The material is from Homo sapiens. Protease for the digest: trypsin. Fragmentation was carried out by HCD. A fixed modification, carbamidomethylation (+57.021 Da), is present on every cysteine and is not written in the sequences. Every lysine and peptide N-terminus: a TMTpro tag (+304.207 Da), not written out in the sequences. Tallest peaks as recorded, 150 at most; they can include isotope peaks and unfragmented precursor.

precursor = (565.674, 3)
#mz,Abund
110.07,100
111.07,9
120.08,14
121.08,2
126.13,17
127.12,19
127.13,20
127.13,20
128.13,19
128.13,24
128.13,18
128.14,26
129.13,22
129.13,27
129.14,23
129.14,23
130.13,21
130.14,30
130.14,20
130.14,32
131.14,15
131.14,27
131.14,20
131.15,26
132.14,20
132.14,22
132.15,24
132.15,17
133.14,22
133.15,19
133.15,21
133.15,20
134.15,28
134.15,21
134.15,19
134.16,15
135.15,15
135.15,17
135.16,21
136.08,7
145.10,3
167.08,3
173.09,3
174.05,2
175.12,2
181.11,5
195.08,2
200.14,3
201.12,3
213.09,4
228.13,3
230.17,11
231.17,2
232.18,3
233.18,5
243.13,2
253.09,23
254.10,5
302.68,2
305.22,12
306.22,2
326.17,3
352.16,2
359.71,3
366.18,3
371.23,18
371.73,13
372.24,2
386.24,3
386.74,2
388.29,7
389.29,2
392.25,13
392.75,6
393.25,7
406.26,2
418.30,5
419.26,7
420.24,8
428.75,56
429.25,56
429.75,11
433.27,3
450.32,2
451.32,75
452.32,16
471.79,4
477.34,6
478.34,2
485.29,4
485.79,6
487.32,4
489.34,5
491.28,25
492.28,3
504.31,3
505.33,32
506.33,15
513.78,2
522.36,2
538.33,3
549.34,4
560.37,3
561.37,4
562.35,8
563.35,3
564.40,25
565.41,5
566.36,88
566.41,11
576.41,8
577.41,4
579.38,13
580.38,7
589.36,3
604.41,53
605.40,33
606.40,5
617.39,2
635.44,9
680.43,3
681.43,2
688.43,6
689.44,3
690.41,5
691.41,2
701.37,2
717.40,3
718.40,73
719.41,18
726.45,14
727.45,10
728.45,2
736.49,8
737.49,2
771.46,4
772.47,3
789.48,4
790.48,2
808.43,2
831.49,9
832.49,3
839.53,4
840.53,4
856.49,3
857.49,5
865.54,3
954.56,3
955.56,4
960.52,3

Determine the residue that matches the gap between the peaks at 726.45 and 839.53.
Taking the difference yields 113.08, in agreement with leucine or isoleucine (L/I), residue mass 113.08.

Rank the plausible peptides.
SLVHDLFQK - firm

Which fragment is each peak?
- 110.07: imm H
- 111.07: imm H M+1
- 120.08: imm F
- 121.08: imm F M+1
- 126.13: reporter ion
- 127.12: reporter ion
- 127.13: reporter ion
- 127.13: reporter ion
- 128.13: reporter ion
- 128.13: reporter ion
- 128.13: reporter ion
- 128.14: reporter ion
- 129.13: reporter ion
- 129.13: reporter ion
- 129.14: reporter ion
- 129.14: reporter ion
- 130.13: reporter ion
- 130.14: reporter ion
- 130.14: reporter ion
- 130.14: reporter ion
- 131.14: reporter ion
- 131.14: reporter ion
- 131.14: reporter ion
- 131.15: reporter ion
- 132.14: reporter ion
- 132.14: reporter ion
- 132.15: reporter ion
- 132.15: reporter ion
- 133.14: reporter ion
- 133.15: reporter ion
- 133.15: reporter ion
- 133.15: reporter ion
- 134.15: reporter ion
- 134.15: reporter ion
- 134.15: reporter ion
- 134.16: reporter ion
- 135.15: reporter ion
- 135.15: reporter ion
- 135.16: reporter ion
- 253.09: HD internal
- 254.10: HD internal M+1
- 305.22: whole tag
- 306.22: whole tag M+1
- 352.16: VHD internal
- 366.18: HDL internal
- 371.23: b4++
- 371.73: b4++ M+1
- 372.24: b4++ M+2
- 392.25: b1
- 393.25: b1 M+1
- 428.75: b5++
- 429.25: b5++ M+1
- 429.75: b5++ M+2
- 451.32: y1
- 452.32: y1 M+1
- 477.34: a2
- 478.34: a2 M+1
- 485.29: b6++
- 487.32: b2-H2O
- 505.33: b2
- 506.33: b2 M+1
- 561.37: y2-H2O
- 562.35: y2-NH3
- 563.35: y2-NH3 M+1
- 576.41: a3
- 577.41: a3 M+1
- 579.38: y2
- 580.38: y2 M+1
- 726.45: y3
- 727.45: y3 M+1
- 728.45: y3 M+2
- 839.53: y4
- 856.49: b5
- 954.56: y5